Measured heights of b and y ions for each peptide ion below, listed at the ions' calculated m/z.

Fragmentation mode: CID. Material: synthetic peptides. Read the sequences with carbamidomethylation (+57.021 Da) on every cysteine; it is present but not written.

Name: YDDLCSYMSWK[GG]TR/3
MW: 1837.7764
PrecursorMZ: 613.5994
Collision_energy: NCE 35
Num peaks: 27
175.119 2 y1
259.656 7 y3 2+
276.167 22 y2
279.098 24 b2
352.696 12 y4 2+
394.124 25 b3
396.212 19 y5 2+
461.732 27 y6 2+
507.209 63 b4
518.305 51 y3
543.263 14 y7 2+
586.779 37 y8 2+
667.239 86 b5
704.384 36 y4
723.337 36 y10 2+
754.271 14 b6
780.850 100 y11 2+
782.316 5 b11 2+
791.416 59 y5
832.840 2 b12 2+
838.364 58 y12 2+
917.335 19 b7
922.456 17 y6
1048.375 7 b8
1085.520 3 y7
1135.407 3 b9
1172.552 3 y8

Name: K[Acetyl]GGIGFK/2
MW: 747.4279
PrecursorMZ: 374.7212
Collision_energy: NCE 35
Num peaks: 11
147.113 22 y1
228.134 28 b2
285.156 52 b3
294.181 15 y2
351.203 68 y3
398.240 15 b4
455.261 9 b5
464.287 12 y4
521.308 69 y5
578.330 100 y6
602.330 17 b6

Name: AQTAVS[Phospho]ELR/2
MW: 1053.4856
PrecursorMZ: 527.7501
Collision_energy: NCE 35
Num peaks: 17
175.119 9 y1
200.103 33 b2
288.203 11 y2
301.151 16 b3
342.160 4 y5 2+
372.188 14 b4
417.246 8 y3
428.202 9 y7 2+
471.256 24 b5
492.232 12 y8 2+
584.244 44 y4
638.255 1 b6
683.312 27 y5
754.349 37 y6
767.297 1 b7
855.397 100 y7
880.381 3 b8

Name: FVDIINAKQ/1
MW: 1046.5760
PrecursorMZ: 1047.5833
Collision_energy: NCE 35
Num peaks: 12
346.208 5 y3
362.171 15 b3
460.251 25 y4
475.255 22 b4
573.336 21 y5
588.339 19 b5
686.420 28 y6
702.382 17 b6
773.419 100 b7
801.446 13 y7
900.515 11 y8
901.514 95 b8

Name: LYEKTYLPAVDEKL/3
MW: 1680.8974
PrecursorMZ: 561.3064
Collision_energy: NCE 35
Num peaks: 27
277.155 4 b2
302.171 3 y5 2+
386.216 100 y7 2+
389.239 5 y3
406.197 1 b3
442.758 9 y8 2+
456.247 20 b7 2+
504.266 12 y4
504.774 22 b8 2+
524.290 4 y9 2+
534.292 4 b4
540.292 21 b9 2+
574.814 1 y10 2+
589.826 9 b10 2+
603.335 14 y5
635.340 4 b5
638.861 2 y11 2+
647.340 3 b11 2+
674.372 9 y6
703.382 25 y12 2+
711.861 2 b12 2+
771.425 32 y7
775.909 10 b13 2+
784.914 6 y13 2+
798.403 8 b6
911.487 42 b7
1079.577 2 b9

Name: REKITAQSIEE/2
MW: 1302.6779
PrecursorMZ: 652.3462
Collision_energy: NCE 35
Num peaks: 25
277.103 13 y2
286.151 9 b2
314.692 2 b5 2+
350.211 3 b6 2+
390.187 6 y3
414.246 24 b3
457.756 14 b8 2+
477.219 12 y4
509.774 7 y9 2+
514.298 53 b9 2+
527.330 42 b4
574.296 4 y10 2+
578.820 100 b10 2+
605.278 15 y5
628.378 29 b5
676.315 5 y6
699.415 23 b6
777.362 10 y7
827.473 60 b7
890.447 2 y8
914.505 16 b8
1018.542 2 y9
1027.589 57 b9
1147.584 1 y10
1156.632 2 b10